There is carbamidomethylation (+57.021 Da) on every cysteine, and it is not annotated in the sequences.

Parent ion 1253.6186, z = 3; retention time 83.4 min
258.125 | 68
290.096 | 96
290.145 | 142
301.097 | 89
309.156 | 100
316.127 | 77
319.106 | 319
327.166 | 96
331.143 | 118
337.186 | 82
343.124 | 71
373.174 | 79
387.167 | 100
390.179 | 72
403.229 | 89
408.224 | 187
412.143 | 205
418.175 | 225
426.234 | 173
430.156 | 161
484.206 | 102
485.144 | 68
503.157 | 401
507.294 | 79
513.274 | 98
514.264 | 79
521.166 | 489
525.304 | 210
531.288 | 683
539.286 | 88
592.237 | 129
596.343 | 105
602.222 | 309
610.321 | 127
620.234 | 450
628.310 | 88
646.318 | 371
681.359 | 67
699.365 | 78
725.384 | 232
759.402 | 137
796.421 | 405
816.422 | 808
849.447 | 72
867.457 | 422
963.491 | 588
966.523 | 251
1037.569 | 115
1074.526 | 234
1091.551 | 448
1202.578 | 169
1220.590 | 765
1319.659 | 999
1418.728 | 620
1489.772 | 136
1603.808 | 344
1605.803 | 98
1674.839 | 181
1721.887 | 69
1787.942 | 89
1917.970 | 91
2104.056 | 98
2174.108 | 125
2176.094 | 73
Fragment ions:
- y2, 290.145
- y3, 403.229
- y4, 531.288
- y5, 646.318
- y6, 759.402
- y7, 816.422
- y8, 963.491
- y9, 1091.551
- y10, 1220.590
- y11, 1319.659
- y12, 1418.728
- y13, 1489.772
- y14, 1603.808
- y15, 1674.839
- y16, 1787.942
- y19, 2174.108
- b3, 290.096
- b5, 521.166
- b6, 620.234
- y4-H2O, 513.274
- y4-NH3, 514.264
- y5-H2O, 628.310
- y9-NH3, 1074.526
- y10-H2O, 1202.578
- b5-H2O, 503.157
- b6-H2O, 602.222
- a6, 592.237
- internal AW, 258.125
- internal SCA-H2O, 301.097
- internal WE, 316.127
- internal SCA, 319.106
- internal PAAS, 327.166
- internal CAV, 331.143
- internal AWE, 387.167
- internal SCAV, 418.175
- internal PAASV, 426.234
- internal PAASVV, 525.304
Hits:
  SDSCAVPAASVVAEAAVAWEIANAVVEQFGLDQIDR - very high, 99%
Modifications: only the fixed ones; Chemical formula: C163H256N44O56S; Theoretical neutral mass: 3757.8258 Da; Precursor error: +2.2 ppm; Bond coverage: 19 of 35; Measured neutral mass: 3757.834 Da

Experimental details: Proteomics-type runs of Bacillus samples. For digestion, trypsin was used.